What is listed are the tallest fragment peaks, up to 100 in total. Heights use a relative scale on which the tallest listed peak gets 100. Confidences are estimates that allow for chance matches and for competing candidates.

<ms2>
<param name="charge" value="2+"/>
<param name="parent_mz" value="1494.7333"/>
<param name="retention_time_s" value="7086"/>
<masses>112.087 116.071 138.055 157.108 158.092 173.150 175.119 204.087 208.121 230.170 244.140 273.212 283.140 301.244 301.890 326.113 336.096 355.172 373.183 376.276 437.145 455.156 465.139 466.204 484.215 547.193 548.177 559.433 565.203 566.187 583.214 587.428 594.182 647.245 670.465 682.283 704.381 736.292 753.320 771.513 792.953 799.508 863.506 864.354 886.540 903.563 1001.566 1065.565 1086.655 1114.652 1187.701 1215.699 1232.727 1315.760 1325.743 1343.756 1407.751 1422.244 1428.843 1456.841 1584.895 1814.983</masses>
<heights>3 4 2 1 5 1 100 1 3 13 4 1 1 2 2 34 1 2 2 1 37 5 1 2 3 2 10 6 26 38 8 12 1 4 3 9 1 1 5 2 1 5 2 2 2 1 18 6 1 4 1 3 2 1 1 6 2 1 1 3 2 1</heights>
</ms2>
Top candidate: [TMT6plex]-K[TMT6plex]M[Oxidation]ESDLTQLQTEVEEAVQEC[Trioxidation]R [0.90]
Chemical formula: C116[13C]8H208N30[15N]2O48S2
Monoisotopic mass: 2987.4469 Da
Precursor mass error: +1.7 ppm
Intensity explained: 85%
Bonds covered: 10 of 20
Taxon: Mus musculus
Order not shown by the fragments: M2-E3, S4-D5, L6-Q8, L9-E15
Explained peaks: {"175.119": "y1", "326.113": "y2", "455.156": "y3", "583.214": "y4", "682.283": "y5", "753.320": "y6", "587.428": "b1", "863.506": "b3", "1065.565": "b5", "1407.751": "b8", "157.108": "y1-H2O", "158.092": "y1-NH3", "437.145": "y3-H2O", "565.203": "y4-H2O", "566.187": "y4-NH3", "736.292": "y6-NH3", "864.354": "y7-H2O", "670.465": "b2-CH4SO", "799.508": "b3-CH4SO", "886.540": "b4-CH4SO", "1001.566": "b5-CH4SO", "1114.652": "b6-CH4SO", "1215.699": "b7-CH4SO", "1343.756": "b8-CH4SO", "1456.841": "b9-CH4SO", "1584.895": "b10-CH4SO", "1814.983": "b12-CH4SO", "559.433": "a1", "112.087": "imm(R-NH3)", "230.170": "cleaved tag"}

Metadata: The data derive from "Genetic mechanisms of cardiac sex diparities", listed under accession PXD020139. The sample comes from Mus musculus. The digest was prepared with trypsin. Fragmentation was carried out by HCD, with Q Exactive HF as the instrument.